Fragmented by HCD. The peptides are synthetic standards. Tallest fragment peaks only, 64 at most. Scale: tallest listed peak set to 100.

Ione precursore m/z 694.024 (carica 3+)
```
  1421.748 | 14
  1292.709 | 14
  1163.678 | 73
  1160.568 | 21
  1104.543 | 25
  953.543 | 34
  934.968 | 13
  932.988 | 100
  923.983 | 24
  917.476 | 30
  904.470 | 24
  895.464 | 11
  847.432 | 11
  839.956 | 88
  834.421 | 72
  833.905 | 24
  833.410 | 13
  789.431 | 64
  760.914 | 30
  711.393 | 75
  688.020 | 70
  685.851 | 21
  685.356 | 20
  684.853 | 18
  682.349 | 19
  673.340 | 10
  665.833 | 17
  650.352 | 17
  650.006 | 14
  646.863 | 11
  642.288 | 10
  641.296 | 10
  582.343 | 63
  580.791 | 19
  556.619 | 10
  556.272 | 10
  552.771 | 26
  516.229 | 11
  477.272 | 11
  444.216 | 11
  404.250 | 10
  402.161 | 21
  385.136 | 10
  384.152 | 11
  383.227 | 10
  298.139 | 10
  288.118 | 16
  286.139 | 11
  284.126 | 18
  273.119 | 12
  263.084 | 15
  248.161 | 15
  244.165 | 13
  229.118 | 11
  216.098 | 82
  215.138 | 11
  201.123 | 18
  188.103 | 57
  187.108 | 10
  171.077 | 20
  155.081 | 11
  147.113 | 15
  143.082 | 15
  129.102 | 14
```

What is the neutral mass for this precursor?
First m/z − 1.00728, then × 3: 2079.050 Da.

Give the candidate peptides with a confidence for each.
NTGETGVEEPILEGHLGVTK, 99%

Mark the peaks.
129.102 → y1-H2O
147.113 → y1
188.103 → a2
201.123 → internal VT
216.098 → b2
229.118 → internal VE
248.161 → y2
273.119 → b3
286.139 → internal GVE
288.118 → internal TGE
384.152 → b4-H2O
385.136 → b4-NH3
402.161 → b4
404.250 → y4
477.272 → y9 2+
582.343 → y11 2+
641.296 → b7-H2O
646.863 → y12 2+
688.020 → prec-H2O 3+
711.393 → y13 2+
760.914 → y14 2+
789.431 → y15 2+
839.956 → y16 2+
895.464 → y17-H2O 2+
904.470 → y17 2+
923.983 → y18-H2O 2+
932.988 → y18 2+
953.543 → y9
1163.678 → y11
1292.709 → y12
1421.748 → y13

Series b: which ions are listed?
b2, b3 and b4.

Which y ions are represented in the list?
y1, y2, y4, y9, y11, y12, y13, y14, y15, y16, y17 and y18.